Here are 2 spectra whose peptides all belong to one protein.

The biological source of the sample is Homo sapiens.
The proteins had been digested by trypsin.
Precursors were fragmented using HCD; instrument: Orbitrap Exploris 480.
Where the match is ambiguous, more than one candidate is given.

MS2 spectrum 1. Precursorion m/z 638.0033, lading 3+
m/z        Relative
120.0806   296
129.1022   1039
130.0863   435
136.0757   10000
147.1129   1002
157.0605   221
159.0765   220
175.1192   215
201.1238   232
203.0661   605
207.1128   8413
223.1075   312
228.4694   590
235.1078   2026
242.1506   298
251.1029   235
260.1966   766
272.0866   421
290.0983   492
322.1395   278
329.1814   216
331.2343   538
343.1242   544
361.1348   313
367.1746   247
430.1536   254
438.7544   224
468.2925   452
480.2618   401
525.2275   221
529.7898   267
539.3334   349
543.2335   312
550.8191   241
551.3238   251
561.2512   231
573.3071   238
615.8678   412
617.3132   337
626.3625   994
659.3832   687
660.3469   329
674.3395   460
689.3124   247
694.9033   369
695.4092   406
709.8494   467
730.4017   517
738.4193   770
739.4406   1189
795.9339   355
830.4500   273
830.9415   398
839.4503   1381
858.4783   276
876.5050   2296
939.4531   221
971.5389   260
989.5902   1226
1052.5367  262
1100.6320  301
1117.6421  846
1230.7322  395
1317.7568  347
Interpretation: AYSDSASLQIHLSAHAIK
Confidence: confident, 99%
What each peak is:
- imm. Y, 136.0757
- a(2), 207.1128
- y(8), 876.5050
- b(2), 235.1078
- y(16)^2, 839.4503
- y(9), 989.5902
- y(7), 739.4406
- y(1)-H2O, 129.1022
- y(1), 147.1129
- y(6), 626.3625
- y(10), 1117.6421
- y(14)^2, 738.4193
- y(2), 260.1966
- y(12)^2, 659.3832
- int(SD), 203.0661
- y(3), 331.2343
- int(SDS), 290.0983
- y(4), 468.2925
- y(1)-NH3, 130.0863
- int(SDS-H2O), 272.0866
- y(11)^2, 615.8678
- y(13)^2 M+1, 695.4092
- y(16)-NH3^2, 830.9415
- y(11), 1230.7322
- y(13)^2, 694.9033
- y(15)^2, 795.9339
- y(5), 539.3334
- y(12), 1317.7568
- int(SDSA), 361.1348
- int(YS-CO), 223.1075
- int(LQ), 242.1506
- b(3), 322.1395
- y(16)-H2O^2, 830.4500
- y(10)-NH3^2 M+1, 551.3238
- int(SAHA), 367.1746
- y(10)-NH3^2, 550.8191
- int(YS), 251.1029
- int(SL), 201.1238
- y(8)^2, 438.7544
- int(SA), 159.0765
- int(SLQ), 329.1814

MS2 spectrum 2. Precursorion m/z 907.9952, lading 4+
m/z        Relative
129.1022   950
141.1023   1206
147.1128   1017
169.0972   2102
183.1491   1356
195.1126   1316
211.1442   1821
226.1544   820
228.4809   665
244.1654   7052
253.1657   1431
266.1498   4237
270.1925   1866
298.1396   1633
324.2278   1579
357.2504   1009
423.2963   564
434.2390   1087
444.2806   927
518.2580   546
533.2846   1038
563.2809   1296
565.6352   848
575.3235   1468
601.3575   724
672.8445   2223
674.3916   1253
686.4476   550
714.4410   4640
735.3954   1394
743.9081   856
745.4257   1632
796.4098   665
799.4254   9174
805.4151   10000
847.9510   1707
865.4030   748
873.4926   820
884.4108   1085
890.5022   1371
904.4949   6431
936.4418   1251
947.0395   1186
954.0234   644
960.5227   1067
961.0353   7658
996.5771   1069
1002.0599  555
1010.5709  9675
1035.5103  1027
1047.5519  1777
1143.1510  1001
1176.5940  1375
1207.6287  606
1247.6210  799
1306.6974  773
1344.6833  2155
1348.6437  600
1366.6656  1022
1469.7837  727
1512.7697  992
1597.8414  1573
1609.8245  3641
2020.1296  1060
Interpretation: IRPPHLPPTSASSQQPLLVPPAPAESSQAVMSLPK
Confidence: confident, 99%
What each peak is:
- y(16)^2, 805.4151
- b(19)^2, 1010.5709
- b(15)^2, 799.4254
- b(18)^2, 961.0353
- y(2), 244.1654
- b(17)^2, 904.4949
- b(6), 714.4410
- int(PPA), 266.1498
- y(16), 1609.8245
- y(13)^2, 672.8445
- y(13), 1344.6833
- int(PA), 169.0972
- b(2), 270.1925
- int(LP), 211.1442
- y(10), 1047.5519
- b(16)^2, 847.9510
- int(PAE), 298.1396
- y(7), 745.4257
- int(PLL), 324.2278
- b(15), 1597.8414
- y(5), 575.3235
- b(2)-NH3, 253.1657
- b(14)^2, 735.3954
- y(11), 1176.5940
- int(LP-CO), 183.1491
- int(PP), 195.1126
- int(PPAPAE), 563.2809
- y(6), 674.3916
- int(PA-CO), 141.1023
- int(PPAPA), 434.2390
- y(9), 960.5227
- b(19), 2020.1296
- b(15)^3, 533.2846
- y(1), 147.1128
- y(3), 357.2504
- b(22)^2, 1143.1510
- y(15), 1512.7697
- y(1)-H2O, 129.1022
- y(4), 444.2806
- b(16)^3, 565.6352
- y(8), 873.4926
- y(2)-H2O, 226.1544
- y(12), 1247.6210
- b(14), 1469.7837
- b(5), 601.3575
- y(16)-H2O^2, 796.4098
- int(PLLV), 423.2963
- b(19)-NH3^2, 1002.0599
- a(6), 686.4476

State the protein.
Zinc finger protein 362 (ZNF362, Q5T0B9).

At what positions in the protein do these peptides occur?
IRPPHLPPTSASSQQPLLVPPAPAESSQAVMSLPK (53-87), AYSDSASLQIHLSAHAIK (349-366).

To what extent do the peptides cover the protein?
The coverage comes to 53 of 420 residues, or 13%.